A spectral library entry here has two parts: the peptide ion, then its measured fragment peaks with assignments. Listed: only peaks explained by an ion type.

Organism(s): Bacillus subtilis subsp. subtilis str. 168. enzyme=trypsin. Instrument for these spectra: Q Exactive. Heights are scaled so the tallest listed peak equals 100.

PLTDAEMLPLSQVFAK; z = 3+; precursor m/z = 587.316
102.056 11 imm(E)
104.053 50 imm(M)
120.082 17 imm(F)
129.102 21 y(1)-18
130.087 14 y(1)-17
147.113 27 y(1)
183.149 96 a(2)
201.087 5 int. AE
211.144 56 b(2)
216.098 15 int. SQ
218.150 15 y(2)
280.164 5 int. PLS-18
294.180 4 b(3)-18
298.175 7 int. PLS
312.193 18 b(3)
315.167 13 int. SQV
316.113 7 int. DAE
332.130 4 int. AEM
365.219 19 y(3)
409.210 10 b(4)-18
417.159 9 int. TDAE
426.234 24 int. PLSQ
427.219 37 b(4)
445.264 9 y(8)^2
464.285 9 y(4)
498.254 12 b(5)
525.302 21 int. PLSQV
599.299 9 a(6)
609.291 9 b(6)-18
627.300 84 b(6)
679.379 55 y(6)
740.326 11 b(7)-18
758.337 26 b(7)
792.455 23 y(7)
889.516 100 y(8)
ID confidence: 0.99